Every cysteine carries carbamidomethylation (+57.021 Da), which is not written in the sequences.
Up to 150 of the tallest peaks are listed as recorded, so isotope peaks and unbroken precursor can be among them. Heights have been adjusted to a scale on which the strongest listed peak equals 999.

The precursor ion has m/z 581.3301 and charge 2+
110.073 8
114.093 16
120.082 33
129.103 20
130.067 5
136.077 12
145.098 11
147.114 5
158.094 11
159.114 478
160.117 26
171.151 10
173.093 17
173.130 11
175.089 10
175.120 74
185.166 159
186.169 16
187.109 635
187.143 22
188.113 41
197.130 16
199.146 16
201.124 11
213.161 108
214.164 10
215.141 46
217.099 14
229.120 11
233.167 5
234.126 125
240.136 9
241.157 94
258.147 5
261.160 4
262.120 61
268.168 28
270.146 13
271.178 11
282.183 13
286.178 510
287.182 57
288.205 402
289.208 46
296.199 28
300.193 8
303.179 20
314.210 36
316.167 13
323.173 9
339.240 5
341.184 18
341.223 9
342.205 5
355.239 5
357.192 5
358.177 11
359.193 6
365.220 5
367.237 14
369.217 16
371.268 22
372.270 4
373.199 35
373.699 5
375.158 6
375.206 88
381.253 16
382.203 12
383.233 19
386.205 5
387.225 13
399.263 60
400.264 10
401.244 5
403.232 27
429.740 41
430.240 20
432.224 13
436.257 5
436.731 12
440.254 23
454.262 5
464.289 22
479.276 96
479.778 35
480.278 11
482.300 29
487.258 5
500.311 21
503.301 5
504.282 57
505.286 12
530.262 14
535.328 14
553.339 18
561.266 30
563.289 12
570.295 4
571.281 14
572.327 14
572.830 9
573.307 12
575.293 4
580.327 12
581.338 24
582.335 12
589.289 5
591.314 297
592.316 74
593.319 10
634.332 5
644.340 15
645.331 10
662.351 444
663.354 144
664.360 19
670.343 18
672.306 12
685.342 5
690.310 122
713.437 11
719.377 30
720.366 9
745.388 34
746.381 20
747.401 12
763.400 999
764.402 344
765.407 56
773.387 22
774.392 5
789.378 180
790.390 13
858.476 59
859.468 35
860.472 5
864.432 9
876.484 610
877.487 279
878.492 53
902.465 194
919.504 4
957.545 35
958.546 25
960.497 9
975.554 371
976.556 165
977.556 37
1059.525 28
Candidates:
#1 SVVLTASTDLR [99%]
Theoretical neutral mass: 1160.6401 Da | Mass error: +4.8 ppm | Intensity explained: 81% | Bonds covered: 9 of 10 | From protein: Arrestin domain-containing protein 1 (ARRDC1, Q8N5I2) | Observed mass: 1160.646 Da | Order taken from the database: S1-V2
Peaks accounted for: 175.120 y1; 288.205 y2; 403.232 y3; 504.282 y4; 591.314 y5; 662.351 y6; 763.400 y7; 382.203 y7^2; 876.484 y8; 975.554 y9; 187.109 b2; 286.178 b3; 399.263 b4; 500.311 b5; 158.094 y1-NH3; 271.178 y2-NH3; 386.205 y3-NH3; 487.258 y4-NH3; 573.307 y5-H2O; 644.340 y6-H2O; 645.331 y6-NH3; 745.388 y7-H2O; 373.199 y7-H2O^2; 858.476 y8-H2O; 429.740 y8-H2O^2; 957.545 y9-H2O; 479.276 y9-H2O^2; 268.168 b3-H2O; 381.253 b4-H2O; 482.300 b5-H2O; 553.339 b6-H2O; 159.114 a2; 371.268 a4; 572.327 precursor-H2O^2; 145.098 TA-CO internal; 171.151 VV-CO internal; 173.093 TA internal; 185.166 VL-CO internal; 187.143 LT-CO internal; 197.130 LT-H2O internal; 199.146 VV internal; 201.124 DL-CO internal; 213.161 VL internal; 215.141 LT internal; 229.120 DL internal; 296.199 VLT-H2O internal; 314.210 VLT internal; 160.117 a2 isotope; 186.169 VL-CO internal isotope; 188.113 b2 isotope; 214.164 VL internal isotope; 287.182 b3 isotope; 289.208 y2 isotope; 372.270 a4 isotope; 373.699 y7-H2O^2 isotope; 400.264 b4 isotope; 430.240 y8-H2O^2 isotope; 479.778 y9-H2O^2 isotope; 480.278 y9-H2O^2 2nd isotope; 505.286 y4 isotope; 572.830 precursor-H2O^2 isotope; 592.316 y5 isotope; 593.319 y5 2nd isotope; 663.354 y6 isotope; 664.360 y6 2nd isotope; 764.402 y7 isotope; 765.407 y7 2nd isotope; 877.487 y8 isotope; 878.492 y8 2nd isotope; 958.546 y9-H2O isotope; 976.556 y9 isotope; 977.556 y9 2nd isotope

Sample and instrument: The analysed material came from Homo sapiens. For these spectra the fragmentation method was HCD.